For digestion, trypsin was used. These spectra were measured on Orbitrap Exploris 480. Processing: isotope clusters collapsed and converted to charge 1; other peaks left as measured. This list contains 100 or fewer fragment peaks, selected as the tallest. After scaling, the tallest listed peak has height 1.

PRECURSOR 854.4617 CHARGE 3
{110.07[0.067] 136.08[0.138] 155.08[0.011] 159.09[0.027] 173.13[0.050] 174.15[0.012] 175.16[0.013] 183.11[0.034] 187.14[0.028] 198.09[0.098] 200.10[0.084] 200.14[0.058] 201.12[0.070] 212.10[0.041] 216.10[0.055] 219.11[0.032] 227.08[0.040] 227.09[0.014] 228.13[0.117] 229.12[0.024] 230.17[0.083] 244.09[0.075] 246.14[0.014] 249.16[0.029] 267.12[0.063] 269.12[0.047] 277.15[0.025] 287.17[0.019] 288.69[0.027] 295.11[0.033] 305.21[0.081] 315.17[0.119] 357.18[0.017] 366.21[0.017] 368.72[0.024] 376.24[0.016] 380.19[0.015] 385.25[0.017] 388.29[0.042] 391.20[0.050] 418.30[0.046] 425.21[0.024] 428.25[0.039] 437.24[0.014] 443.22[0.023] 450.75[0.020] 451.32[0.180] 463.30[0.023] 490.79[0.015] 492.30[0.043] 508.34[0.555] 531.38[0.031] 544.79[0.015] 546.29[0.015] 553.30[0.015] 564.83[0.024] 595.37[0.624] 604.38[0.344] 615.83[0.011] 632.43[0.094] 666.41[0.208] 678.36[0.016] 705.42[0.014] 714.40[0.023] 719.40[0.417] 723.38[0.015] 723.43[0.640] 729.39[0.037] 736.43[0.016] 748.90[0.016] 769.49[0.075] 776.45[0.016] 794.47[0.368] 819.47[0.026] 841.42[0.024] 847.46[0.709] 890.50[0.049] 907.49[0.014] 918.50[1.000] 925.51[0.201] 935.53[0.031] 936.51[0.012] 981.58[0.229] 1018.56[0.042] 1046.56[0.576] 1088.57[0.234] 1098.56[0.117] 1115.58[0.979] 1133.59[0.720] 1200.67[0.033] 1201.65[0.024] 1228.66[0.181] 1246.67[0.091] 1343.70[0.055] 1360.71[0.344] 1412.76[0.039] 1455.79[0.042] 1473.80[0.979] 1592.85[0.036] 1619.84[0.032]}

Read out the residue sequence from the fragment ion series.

Precursor: m/z 854.4617; charge: 3+; neutral mass: 2560.363 Da.

In the y series, reading runs from the C-terminus and begins at water plus a proton (19.018):
y1 451.32: +432.30 = K(+304.21)
y2 508.34: +57.02 = G
y3 595.37: +87.03 = S
y4 666.41: +71.04 = A
y5 723.43: +57.02 = G
y6 794.47: +71.04 = A
y7 925.51: +131.04 = M
y8 1088.57: +163.06 = Y
y9 1201.65: +113.08 = L/I
Remaining mass between the last y ion and MH+: 1359.72 = an unread stretch

b series, read from the N-terminus, starting from a proton (1.007):
b2 604.38: +603.37 = a gap that may be L/I + W, after taking off the terminal +304.21 (this step gives no order)
b3 719.40: +115.02 = D
b4 847.46: +128.06 = Q
b5 918.50: +71.04 = A
b6 1046.56: +128.06 = Q
b7 1133.59: +87.03 = S
b8 1246.67: +113.08 = L/I
b9 1360.71: +114.04 = N
b10 1473.80: +113.09 = L/I

Sequence with mass gaps: <603.37>DQAQSLNLYMAGASGK(tmtpro). Mass does not tell L from I, so L stands for either.

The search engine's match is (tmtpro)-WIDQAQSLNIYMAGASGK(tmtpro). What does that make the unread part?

(tmtpro)-WI accounts for the 603.37 gap (calc. 603.371).
Whole peptide: calculated 2560.360 Da, measured 2560.363.

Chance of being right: 95%
Matched peaks: 451.32 [y1], 508.34 [y2], 595.37 [y3], 666.41 [y4], 723.43 [y5], 794.47 [y6], 925.51 [y7], 1088.57 [y8], 544.79 [y8(2+)], 1201.65 [y9], 604.38 [b2], 719.40 [b3], 847.46 [b4], 918.50 [b5], 1046.56 [b6], 1133.59 [b7], 1246.67 [b8], 1360.71 [b9], 1473.80 [b10], 705.42 [y5-H2O], 776.45 [y6-H2O], 907.49 [y7-H2O], 1115.58 [b7-H2O], 1228.66 [b8-H2O], 1455.79 [b10-H2O], 1619.84 [b11-NH3], 463.30 [a1], 819.47 [a4], 890.50 [a5], 1018.56 [a6], 173.13 [int(SL-CO)], 183.11 [int(SL-H2O)], 198.09 [int(QS-H2O)], 200.10 [int(QA)], 200.14 [int(LN-CO)], 201.12 [int(SL)], 216.10 [int(QS)], 228.13 [int(LN)], 229.12 [int(ID)], 244.09 [int(DQ)], 249.16 [int(IY-CO)], 267.12 [int(YM-CO)], 277.15 [int(IY)], 295.11 [int(YM)], 315.17 [int(SLN)], 357.18 [int(IDQ)], 391.20 [int(NIY)], 428.25 [int(SLNI)], 443.22 [int(QSLN)], 136.08 [Y immonium], 159.09 [W immonium], 305.21 [intact tag]